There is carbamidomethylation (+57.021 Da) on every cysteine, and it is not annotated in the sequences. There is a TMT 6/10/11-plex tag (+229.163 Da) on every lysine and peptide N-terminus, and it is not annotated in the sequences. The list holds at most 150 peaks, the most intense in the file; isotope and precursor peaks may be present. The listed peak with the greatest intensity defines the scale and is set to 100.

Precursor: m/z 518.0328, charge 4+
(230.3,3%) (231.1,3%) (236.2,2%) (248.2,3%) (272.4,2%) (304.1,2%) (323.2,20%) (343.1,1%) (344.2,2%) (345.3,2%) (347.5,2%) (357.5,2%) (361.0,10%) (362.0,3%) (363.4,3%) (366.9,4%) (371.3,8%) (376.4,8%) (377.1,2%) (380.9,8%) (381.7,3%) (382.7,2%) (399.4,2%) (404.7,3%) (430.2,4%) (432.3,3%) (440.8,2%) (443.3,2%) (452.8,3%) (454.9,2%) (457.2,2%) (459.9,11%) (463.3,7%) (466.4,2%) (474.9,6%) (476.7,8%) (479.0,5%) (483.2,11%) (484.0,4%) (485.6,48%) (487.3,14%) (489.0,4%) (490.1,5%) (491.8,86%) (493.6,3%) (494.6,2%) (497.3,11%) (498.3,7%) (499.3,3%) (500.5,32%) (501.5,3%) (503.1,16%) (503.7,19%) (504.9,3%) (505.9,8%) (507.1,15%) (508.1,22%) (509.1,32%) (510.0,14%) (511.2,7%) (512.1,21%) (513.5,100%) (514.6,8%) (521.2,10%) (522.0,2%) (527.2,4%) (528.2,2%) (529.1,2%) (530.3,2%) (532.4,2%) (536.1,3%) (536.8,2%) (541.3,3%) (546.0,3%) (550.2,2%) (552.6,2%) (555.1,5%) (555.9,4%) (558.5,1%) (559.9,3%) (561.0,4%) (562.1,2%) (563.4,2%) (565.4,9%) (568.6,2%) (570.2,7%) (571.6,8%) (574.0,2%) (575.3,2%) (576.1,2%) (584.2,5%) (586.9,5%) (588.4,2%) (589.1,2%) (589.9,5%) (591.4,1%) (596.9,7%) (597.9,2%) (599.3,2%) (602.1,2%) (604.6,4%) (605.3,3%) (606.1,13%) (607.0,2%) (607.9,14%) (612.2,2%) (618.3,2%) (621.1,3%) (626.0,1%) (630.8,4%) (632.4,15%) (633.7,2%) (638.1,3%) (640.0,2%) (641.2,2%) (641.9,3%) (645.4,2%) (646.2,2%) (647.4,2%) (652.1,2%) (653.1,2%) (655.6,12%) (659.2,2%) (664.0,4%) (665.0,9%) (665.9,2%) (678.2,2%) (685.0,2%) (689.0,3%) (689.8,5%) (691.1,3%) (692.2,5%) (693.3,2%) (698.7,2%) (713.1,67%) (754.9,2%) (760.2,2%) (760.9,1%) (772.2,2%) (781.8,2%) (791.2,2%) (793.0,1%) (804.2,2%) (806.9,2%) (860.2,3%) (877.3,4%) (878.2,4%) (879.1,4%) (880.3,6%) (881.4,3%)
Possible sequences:
1) NLQRPTGLTVDHFGER (98%)
Chemical formula: C87[13C]4H146N27[15N]O27
Cleavages seen: 6 of 15
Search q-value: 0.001
Source protein: Low-density lipoprotein receptor-related protein 1B (Lrp1b, Q9JI18)
Residues: 4069-4084
Organism: Mus musculus
Order not fixed by the main ion series: N1-R4, P5-T9, G14-R16
What each peak is: precursor-H2O^4+ at 513.5; b11^2+ at 713.1; y4 at 508.1; y5^2+ at 323.2; b9^2+ at 606.1; b10^2+ at 655.6; y3 at 361.0; y12^2+ at 665.0; b4^2+ at 371.3; y3 iso1 at 362.0

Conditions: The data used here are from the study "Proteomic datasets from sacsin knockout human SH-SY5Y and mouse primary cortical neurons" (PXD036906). Taxon: Mus musculus. Digestion protease: trypsin. Tandem mass spectra were obtained by CID. Fragment tolerance: 0.5 m/z.